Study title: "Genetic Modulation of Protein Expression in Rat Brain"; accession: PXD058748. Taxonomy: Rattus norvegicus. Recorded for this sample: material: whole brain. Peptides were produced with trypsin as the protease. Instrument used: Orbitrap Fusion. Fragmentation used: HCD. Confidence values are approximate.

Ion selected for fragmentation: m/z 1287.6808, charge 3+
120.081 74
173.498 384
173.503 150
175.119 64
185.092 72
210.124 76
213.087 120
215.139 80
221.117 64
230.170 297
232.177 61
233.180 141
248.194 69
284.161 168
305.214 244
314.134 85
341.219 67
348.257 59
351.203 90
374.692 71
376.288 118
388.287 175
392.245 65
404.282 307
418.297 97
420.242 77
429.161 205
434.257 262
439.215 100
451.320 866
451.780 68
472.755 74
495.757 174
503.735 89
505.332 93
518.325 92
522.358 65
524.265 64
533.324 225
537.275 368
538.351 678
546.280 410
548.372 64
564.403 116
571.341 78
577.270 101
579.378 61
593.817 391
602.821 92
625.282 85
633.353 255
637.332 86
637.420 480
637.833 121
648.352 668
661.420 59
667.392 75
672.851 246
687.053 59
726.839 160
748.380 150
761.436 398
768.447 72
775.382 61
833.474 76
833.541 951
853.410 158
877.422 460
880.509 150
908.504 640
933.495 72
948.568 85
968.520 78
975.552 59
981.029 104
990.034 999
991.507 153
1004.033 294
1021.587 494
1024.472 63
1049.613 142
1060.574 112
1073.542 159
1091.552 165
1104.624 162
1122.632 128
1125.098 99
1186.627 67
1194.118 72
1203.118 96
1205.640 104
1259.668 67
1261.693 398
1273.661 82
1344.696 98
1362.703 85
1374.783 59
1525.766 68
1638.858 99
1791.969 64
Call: [TMTpro]-GGVDDEITLSAYITM[Oxidation]ALLESSLPDTDPVVSK[TMTpro]
Estimated probability: 99%
Modified residues: a TMTpro tag on the N-terminus, oxidation on M15 and a TMTpro tag on K31
Chemical formula: C157[13C]14H280N34[15N]4O59S
Intensity explained: 33%
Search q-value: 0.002
Peaks accounted for: 305.214: tag ion, 314.134: internal PDT, 429.161: internal PDTD, 451.320: y(1), 518.325: b(3), 538.351: y(2), 625.282: internal PDTDPV, 633.353: b(4), 637.420: y(3), 748.380: b(5), 833.541: y(5), 877.422: b(6), 948.568: y(6), 1049.613: y(7), 1073.542: b(8)-H2O, 1091.552: b(8), 1186.627: b(9)-H2O, 1261.693: y(9), 1273.661: b(10)-H2O, 1344.696: b(11)-H2O, 1362.703: b(11), 1374.783: y(10), 1525.766: b(12), 1638.858: b(13)